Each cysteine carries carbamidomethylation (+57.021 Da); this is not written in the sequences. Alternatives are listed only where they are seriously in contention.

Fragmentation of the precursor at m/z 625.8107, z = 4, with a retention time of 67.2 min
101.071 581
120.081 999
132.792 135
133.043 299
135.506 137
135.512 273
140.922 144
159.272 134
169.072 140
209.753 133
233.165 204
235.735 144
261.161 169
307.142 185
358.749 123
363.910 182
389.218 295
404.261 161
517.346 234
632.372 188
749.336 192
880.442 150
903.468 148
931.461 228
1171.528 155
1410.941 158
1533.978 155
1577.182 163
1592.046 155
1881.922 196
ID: CSVIRDSLLQDGEFTM(+15.99)DLRTK
Assignment confidence: 90%
Also possible: none found
PTMs: oxidation on M16; Molecular formula: C104H174N30O37S2; Intensity explained: 46%; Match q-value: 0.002; Protein: Profilin-1 (Pfn1, P62962); Protein's organism: Mus musculus
Annotated peaks: 101.07 imm(Q), 120.08 imm(F), 133.04 a1, 404.26 y3, 517.35 y4, 632.37 y5, 880.44 y7, 903.47 a8, 931.46 b8

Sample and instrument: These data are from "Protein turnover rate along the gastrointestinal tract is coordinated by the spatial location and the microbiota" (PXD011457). Sampled organism(s): Mus musculus. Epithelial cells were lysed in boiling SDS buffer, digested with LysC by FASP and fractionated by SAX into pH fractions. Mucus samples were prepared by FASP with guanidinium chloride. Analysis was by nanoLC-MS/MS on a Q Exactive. Sample conditions: fraction: SAX fraction pH 3. How were the ions fragmented? By HCD.